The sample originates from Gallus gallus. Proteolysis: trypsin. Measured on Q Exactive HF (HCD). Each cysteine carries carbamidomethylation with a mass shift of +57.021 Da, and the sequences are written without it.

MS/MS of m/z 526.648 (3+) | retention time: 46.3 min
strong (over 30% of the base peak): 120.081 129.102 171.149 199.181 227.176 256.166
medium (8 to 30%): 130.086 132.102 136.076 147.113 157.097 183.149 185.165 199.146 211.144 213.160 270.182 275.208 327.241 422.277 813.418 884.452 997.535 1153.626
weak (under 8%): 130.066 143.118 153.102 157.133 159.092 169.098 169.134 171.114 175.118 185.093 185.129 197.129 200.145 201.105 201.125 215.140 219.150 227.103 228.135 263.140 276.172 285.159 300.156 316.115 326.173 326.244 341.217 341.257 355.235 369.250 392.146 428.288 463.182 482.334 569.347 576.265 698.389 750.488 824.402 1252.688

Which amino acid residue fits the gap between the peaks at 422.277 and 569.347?
Peak-to-peak difference 147.070; matches phenylalanine (F), residue mass 147.068.

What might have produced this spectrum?
LLVVGVLADEFFKK
How sure: confident

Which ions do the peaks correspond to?
120.081 is F immonium, 129.102 is y1-H2O, 130.086 is y1-NH3, 147.113 is y1, 157.097 is int(VG), 157.133 is int(LA-CO), 171.149 is int(VV-CO), 185.129 is int(LA), 185.165 is int(LV-CO), 199.146 is int(VV), 199.181 is a2, 213.160 is int(LV), 227.176 is b2, 256.166 is int(VVG), 270.182 is int(GVL), 275.208 is y2, 276.172 is int(FK), 300.156 is int(LAD), 316.115 is int(ADE), 326.244 is b3, 341.217 is int(GVLA), 355.235 is int(VVGV), 369.250 is int(LVVG), 392.146 is int(DEF), 422.277 is y3, 463.182 is int(ADEF), 482.334 is b5, 569.347 is y4, 698.389 is y5, 813.418 is y6, 884.452 is y7, 997.535 is y8, 1153.626 is y10, 1252.688 is y11

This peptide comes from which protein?
Na(+)/H(+) exchange regulatory cofactor NHE-RF1 (NHERF1, Q5ZM14), residues 209 to 222 (other genes whose proteins hold it: 1).

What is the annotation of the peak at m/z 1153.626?
For m/z 1153.626, the assignment is y10: the last 10 residues (GVLADEFFKK), charge 1+.

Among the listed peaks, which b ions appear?
b2, b3 and b5.

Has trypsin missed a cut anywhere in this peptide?
1 found, after K13.